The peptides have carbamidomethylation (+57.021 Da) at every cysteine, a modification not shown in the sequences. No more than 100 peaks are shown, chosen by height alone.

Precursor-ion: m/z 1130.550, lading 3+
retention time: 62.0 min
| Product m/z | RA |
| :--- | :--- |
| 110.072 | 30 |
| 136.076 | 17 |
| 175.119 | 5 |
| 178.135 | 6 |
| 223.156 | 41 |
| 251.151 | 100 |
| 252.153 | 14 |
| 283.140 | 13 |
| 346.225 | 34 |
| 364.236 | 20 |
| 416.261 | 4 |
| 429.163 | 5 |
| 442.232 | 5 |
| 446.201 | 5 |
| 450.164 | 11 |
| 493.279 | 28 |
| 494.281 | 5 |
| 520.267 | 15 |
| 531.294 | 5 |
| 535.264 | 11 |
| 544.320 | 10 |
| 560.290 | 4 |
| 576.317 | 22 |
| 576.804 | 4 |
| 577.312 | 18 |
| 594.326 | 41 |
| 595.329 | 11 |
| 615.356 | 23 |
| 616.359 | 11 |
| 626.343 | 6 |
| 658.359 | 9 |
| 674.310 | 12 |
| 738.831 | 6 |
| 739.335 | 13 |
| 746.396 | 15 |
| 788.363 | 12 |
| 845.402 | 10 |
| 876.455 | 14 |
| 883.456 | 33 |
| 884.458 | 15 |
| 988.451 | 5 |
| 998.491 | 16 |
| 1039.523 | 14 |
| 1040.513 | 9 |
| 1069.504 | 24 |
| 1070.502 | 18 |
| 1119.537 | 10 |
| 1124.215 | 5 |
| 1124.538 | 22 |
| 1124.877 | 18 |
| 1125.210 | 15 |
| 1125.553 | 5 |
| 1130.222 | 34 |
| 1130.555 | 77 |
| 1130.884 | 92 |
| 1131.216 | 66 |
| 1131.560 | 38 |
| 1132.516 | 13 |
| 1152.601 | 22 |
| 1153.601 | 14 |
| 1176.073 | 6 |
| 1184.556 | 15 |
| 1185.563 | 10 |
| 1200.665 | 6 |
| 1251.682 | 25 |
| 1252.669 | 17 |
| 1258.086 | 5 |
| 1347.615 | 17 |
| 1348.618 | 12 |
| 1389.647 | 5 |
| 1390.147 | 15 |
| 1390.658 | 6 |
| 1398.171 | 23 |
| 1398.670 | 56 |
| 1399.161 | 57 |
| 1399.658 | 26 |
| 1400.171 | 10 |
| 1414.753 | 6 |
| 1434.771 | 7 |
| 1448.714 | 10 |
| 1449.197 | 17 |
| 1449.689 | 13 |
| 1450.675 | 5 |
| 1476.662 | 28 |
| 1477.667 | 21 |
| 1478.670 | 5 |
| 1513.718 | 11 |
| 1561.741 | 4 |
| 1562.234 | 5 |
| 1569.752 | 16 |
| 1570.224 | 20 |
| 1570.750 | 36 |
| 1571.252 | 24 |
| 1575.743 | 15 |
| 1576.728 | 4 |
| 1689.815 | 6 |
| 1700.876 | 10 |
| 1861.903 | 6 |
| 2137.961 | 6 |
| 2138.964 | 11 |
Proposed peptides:
1. HLLETPGQYLVYN(deam)GDLVEYDADHMAQLQR (prob. 0.98)
Modifications: deamidation on N13; Share of listed intensity explained: 67%; Bonds covered: 21 of 28; Species: Homo sapiens; Precursor neutral mass: 3388.628 Da; Order not shown by the fragments: H1-L2, P6-Q8, N13-L16, L27-Q28
Assigned peaks:
imm. H: 110.072
imm. Y: 136.076
y1: 175.119
a2: 223.156
b2: 251.151
b2 13C: 252.153
PGQ internal: 283.140
b3-H2O: 346.225
b3: 364.236
y3: 416.261
y7++: 442.232
b4: 493.279
b4 13C: 494.281
b9++: 520.267
y9++: 535.264
y4: 544.320
b5-H2O: 576.317
b10++: 576.804
b5: 594.326
b5 13C: 595.329
y5: 615.356
y5 13C: 616.359
b11++: 626.343
PGQYLV internal: 658.359
y11++: 674.310
y12++: 738.831
y6: 746.396
y13++: 788.363
b8: 876.455
y7: 883.456
y7 13C: 884.458
y17++: 988.451
y8: 998.491
b9: 1039.523
y9: 1069.504
y9 13C: 1070.502
precursor-H2O+++: 1124.538
precursor-H2O+++ 13C: 1124.877
precursor-H2O+++ 13C2: 1125.210
precursor-H2O+++ 13C3: 1125.553
b10: 1152.601
b10 13C: 1153.601
y20++: 1176.073
y10: 1184.556
y10 13C: 1185.563
b11: 1251.682
y11: 1347.615
y11 13C: 1348.618
y24-H2O++: 1389.647
y24-NH3++: 1390.147
y24-NH3++ 13C: 1390.658
y24++: 1398.670
y24++ 13C: 1399.161
y24++ 13C2: 1399.658
y24++ 13C3: 1400.171
b12: 1414.753
y25++: 1449.197
y25++ 13C: 1449.689
y12: 1476.662
y12 13C: 1477.667
y12 13C2: 1478.670
y26++: 1513.718
y27-NH3++: 1561.741
y27-NH3++ 13C: 1562.234
b14-NH3: 1569.752
y27++: 1570.224
y13: 1575.743
y18: 2138.964

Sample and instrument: The sample analysed here came from Homo sapiens. Digestion of the proteins employed trypsin. Which fragmentation method? HCD.